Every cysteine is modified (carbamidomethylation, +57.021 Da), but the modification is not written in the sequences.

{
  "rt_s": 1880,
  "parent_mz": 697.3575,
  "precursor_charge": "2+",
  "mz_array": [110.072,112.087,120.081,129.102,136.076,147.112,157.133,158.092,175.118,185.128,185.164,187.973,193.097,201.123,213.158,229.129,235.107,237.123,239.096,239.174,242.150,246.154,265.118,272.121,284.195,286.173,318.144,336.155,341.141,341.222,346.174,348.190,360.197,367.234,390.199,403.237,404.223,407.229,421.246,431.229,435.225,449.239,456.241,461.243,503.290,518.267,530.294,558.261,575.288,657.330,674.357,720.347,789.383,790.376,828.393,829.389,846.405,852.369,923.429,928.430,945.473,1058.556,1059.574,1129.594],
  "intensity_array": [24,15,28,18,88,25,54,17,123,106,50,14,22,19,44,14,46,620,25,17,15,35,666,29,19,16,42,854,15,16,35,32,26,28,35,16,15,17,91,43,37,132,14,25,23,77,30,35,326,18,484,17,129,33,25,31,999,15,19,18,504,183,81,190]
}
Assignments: 846.41 y_9; 336.16 b_3; 265.12 b_2; 237.12 a_2; 945.47 y_10; 674.36 y_7; 575.29 y_6; 1129.59 y_12; 1058.56 y_11; 449.24 b_4; 789.38 y_8; 175.12 y_1; 185.13 int. AL; 421.25 a_4; 136.08 imm Y; 518.27 y_5; 157.13 int. AL-CO; 185.16 int. LV-CO; 235.11 int. YA; 213.16 int. LV; 431.23 b_4-H2O; 318.14 b_3-H2O; 246.15 y_2; 558.26 y_6-NH3; 348.19 int. YAL; 530.29 b_5-H2O; 360.20 y_3; 828.39 y_9-H2O; 461.24 y_4; 284.20 int. ALV; 657.33 y_7-NH3; 158.09 y_1-NH3; 112.09 imm R-NH3; 229.13 y_2-NH3
Peptide: TYALVGDVGGTNAR, confident
Mods: none; Molecular formula: C59H96N18O21; Precursor mass error: +0.5 ppm; Matched intensity: 90%; Bond coverage: 12 of 13; Neutral mass: 1392.700 Da; Stretches of unproven order: T1-Y2

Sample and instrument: Proteolytic enzyme: trypsin. Spectra were recorded on Q Exactive using HCD fragmentation.